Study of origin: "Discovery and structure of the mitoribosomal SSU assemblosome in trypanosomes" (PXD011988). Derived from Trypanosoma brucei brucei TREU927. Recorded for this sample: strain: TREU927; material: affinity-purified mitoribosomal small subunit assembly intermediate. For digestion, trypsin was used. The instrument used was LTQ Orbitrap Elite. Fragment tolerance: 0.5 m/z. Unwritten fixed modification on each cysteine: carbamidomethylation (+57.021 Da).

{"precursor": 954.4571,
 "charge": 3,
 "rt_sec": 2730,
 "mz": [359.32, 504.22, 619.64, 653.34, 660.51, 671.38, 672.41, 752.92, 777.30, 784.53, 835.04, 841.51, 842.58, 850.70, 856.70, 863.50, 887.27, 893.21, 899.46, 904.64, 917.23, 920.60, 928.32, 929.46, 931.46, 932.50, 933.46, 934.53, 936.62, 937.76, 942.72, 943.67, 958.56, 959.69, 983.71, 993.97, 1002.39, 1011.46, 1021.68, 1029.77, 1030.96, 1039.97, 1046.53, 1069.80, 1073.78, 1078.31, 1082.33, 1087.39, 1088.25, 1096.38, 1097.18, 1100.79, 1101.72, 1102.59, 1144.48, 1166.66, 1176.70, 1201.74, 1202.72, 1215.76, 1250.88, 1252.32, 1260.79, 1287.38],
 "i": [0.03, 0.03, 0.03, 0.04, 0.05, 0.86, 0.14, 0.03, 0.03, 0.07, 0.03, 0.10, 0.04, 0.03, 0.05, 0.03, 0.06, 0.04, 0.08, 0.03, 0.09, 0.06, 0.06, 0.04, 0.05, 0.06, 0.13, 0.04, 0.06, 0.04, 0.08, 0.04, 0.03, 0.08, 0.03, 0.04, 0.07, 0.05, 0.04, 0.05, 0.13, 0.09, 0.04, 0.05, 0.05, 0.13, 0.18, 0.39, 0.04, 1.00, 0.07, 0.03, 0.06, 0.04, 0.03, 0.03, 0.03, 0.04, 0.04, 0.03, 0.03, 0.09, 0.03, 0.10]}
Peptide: CDHLFSVVGCPTTVSTATSGIPNTPSR [fairly high]
PTMs: only the fixed ones; Calculated mass: 2860.3484 Da; Precursor mass error: +0.4 ppm; Explained intensity: 53%; Protein: DNA photolyase, putative (Tb11.01.4170, Q382U6); Organism: Trypanosoma brucei; Order taken from the database: C1-A17, T18-S19, P22-T24, P25-R27
Fragment annotation:
* 359.32 = y3
* 653.34 = y6-H2O
* 671.38 = y6
* 672.41 = y6 iso1
* 784.53 = y7
* 841.51 = y8
* 842.58 = y8 iso1
* 917.23 = b17^2
* 1030.96 = b20-H2O^2 or b20-NH3^2
* 1087.39 = b21-H2O^2
* 1096.38 = b21^2
* 1252.32 = b24^2